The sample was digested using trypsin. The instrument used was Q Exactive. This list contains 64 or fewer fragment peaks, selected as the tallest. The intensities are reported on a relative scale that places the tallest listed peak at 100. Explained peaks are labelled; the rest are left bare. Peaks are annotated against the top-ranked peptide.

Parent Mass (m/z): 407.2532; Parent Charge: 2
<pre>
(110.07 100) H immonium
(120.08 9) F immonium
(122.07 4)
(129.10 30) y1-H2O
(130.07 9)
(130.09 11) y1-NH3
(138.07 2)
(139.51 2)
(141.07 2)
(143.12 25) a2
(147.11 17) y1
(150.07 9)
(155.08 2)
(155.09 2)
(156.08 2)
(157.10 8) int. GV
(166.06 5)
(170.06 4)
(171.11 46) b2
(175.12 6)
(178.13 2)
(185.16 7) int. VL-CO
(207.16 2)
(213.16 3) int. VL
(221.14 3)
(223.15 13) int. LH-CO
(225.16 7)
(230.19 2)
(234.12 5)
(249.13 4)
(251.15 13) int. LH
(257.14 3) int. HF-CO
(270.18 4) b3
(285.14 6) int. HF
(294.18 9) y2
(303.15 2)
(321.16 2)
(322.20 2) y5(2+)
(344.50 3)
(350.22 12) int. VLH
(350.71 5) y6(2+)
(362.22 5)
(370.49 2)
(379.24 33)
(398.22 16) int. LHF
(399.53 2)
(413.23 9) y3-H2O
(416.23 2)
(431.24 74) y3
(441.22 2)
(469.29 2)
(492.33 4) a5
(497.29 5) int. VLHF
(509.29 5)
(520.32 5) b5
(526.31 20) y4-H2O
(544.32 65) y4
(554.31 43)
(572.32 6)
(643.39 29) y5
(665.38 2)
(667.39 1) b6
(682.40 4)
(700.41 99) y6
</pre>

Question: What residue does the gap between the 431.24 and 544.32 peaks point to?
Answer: Difference 113.08, in line with leucine or isoleucine (L/I) (residue mass 113.08).

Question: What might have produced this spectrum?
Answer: LGVLHFK
Confidence: 99%